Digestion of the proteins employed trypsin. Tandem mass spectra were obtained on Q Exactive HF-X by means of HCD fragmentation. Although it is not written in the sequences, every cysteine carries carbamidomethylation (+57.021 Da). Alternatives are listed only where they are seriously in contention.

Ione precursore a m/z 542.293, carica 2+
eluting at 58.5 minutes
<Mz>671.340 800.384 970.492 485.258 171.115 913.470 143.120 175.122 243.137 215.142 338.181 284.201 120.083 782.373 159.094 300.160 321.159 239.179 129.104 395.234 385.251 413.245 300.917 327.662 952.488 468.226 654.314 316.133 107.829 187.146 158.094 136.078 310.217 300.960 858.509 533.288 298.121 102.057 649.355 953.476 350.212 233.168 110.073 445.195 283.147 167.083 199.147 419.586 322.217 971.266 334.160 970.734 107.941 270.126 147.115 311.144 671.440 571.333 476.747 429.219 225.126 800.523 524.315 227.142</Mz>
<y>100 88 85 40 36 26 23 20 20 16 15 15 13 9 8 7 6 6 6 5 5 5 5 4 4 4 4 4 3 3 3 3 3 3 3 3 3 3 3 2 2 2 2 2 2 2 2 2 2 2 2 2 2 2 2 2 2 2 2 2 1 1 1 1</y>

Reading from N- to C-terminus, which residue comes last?
Residue: arginine (R).

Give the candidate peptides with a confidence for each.
LGLEWFYR (confidence 0.99)

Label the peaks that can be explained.
m/z 175.122: y1 +R
m/z 485.258: y3 +FY
m/z 671.340: y4 +W
m/z 800.384: y5 +E
m/z 913.470: y6 +L
m/z 970.492: y7 +G
m/z 171.115: b2 +LG
m/z 284.201: b3 +L
m/z 413.245: b4 +E
m/z 158.094: y1-NH3
m/z 321.159: y2-NH3
m/z 468.226: y3-NH3
m/z 654.314: y4-NH3
m/z 327.662: y4-NH3++
m/z 782.373: y5-H2O
m/z 952.488: y7-H2O
m/z 476.747: y7-H2O++
m/z 395.234: b4-H2O
m/z 143.120: a2
m/z 385.251: a4
m/z 533.288: parent-H2O++
m/z 215.142: internal LE-CO
m/z 225.126: internal LE-H2O
m/z 243.137: internal LE
m/z 283.147: internal FY-CO
m/z 298.121: internal EW-H2O
m/z 300.160: internal GLE
m/z 311.144: internal FY
m/z 316.133: internal EW
m/z 334.160: internal WF
m/z 429.219: internal LEW
m/z 102.057: imm. E
m/z 120.083: imm. F
m/z 136.078: imm. Y
m/z 159.094: imm. W

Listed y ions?
y1, y3, y4, y5, y6 and y7.